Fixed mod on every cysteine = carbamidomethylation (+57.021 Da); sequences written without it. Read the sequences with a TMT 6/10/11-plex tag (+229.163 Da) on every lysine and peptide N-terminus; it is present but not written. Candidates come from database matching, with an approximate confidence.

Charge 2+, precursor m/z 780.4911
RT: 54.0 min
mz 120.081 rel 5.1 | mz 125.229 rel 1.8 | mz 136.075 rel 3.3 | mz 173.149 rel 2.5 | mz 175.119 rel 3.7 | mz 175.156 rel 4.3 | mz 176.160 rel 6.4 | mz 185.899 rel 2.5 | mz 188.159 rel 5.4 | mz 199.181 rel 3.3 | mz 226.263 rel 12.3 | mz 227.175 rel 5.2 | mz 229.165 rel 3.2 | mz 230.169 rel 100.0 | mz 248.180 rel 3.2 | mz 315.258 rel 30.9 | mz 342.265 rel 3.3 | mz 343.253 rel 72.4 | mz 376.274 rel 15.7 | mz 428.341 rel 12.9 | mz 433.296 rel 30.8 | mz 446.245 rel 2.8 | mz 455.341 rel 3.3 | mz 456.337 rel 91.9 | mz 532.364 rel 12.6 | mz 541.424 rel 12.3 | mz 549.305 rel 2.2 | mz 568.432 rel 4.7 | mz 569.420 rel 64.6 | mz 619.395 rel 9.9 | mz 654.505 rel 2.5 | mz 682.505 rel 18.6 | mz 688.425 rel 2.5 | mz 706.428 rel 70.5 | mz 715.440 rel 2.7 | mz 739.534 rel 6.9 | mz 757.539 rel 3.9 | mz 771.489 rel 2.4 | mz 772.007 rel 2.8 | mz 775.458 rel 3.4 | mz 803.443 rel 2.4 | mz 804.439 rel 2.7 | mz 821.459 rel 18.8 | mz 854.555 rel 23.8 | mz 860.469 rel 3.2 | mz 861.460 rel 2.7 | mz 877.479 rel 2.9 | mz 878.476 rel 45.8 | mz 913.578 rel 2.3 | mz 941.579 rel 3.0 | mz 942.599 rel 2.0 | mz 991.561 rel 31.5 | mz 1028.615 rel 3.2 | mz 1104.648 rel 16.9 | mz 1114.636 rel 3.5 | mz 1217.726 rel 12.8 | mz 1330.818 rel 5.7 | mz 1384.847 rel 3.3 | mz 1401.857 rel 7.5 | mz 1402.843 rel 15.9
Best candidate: LLIIGN[Deamidated]SSVGK, probability 0.35 or LLLIGN[Deamidated]SSVGK, probability 0.30 or ILIIGN[Deamidated]SSVGK, probability 0.30
Leucine and isoleucine cannot be told apart here.
Matched peaks (top candidate): internal-LI-CO at 199.18 | internal-LI at 227.18 | tag ion at 230.17 | a1 at 315.26 | b1 at 343.25 | y1 at 376.27 | a2 at 428.34 | y2 at 433.30 | b2 at 456.34 | y3 at 532.36 | a3 at 541.42 | b3 at 569.42 | y4 at 619.40 | a4 at 654.51 | b4 at 682.51 | y5 at 706.43 | prec-H2O++ at 771.49 | y6-H2O at 803.44 | y6 at 821.46 | b6 at 854.56 | y7-H2O at 860.47 | y7 at 878.48 | b7 at 941.58 | y8 at 991.56 | b8 at 1028.62 | y9 at 1104.65 | y10 at 1217.73

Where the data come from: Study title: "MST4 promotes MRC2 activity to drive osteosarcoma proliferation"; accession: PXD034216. In terms of species, the sample is from Homo sapiens. Recorded for this sample: strain: SaOS-2; material: osteosarcoma cells; tmt mix: MST4 overexpression and empty vector control, three replicates each. Protease for the digest: trypsin. Fragment spectra were generated by HCD and measured on Orbitrap Fusion.